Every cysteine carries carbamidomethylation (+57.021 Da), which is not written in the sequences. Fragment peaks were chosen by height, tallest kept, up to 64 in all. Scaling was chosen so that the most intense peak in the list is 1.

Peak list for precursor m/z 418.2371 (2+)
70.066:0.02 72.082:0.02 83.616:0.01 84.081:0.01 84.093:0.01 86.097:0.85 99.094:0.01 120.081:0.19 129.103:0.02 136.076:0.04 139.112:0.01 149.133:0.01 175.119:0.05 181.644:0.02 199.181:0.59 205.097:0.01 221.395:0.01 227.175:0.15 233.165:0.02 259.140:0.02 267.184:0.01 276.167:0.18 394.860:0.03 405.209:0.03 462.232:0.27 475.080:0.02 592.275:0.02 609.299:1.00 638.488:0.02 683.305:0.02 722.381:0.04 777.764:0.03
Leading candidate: LLFGETR
How sure: 99%
Theoretical neutral mass: 834.4600 Da
Intensity explained: 91%
Bonds covered: 6 of 6
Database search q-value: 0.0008
Precursor neutral mass: 834.460 Da
Order not fixed by the main ion series: none
Fragment ions: y1 = 175.119, y2 = 276.167, y3 = 405.209, y4 = 462.232, y5 = 609.299, y6 = 722.381, b2 = 227.175, y2-NH3 = 259.140, y5-NH3 = 592.275, a2 = 199.181, internal FG = 205.097, imm L/I = 86.097, imm F = 120.081

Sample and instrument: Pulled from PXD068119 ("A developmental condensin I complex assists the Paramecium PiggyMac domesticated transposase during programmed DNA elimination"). Taxonomy: Paramecium tetraurelia. The peptides come from proteins digested with trypsin. Mass spectrometer: timsTOF Pro 2.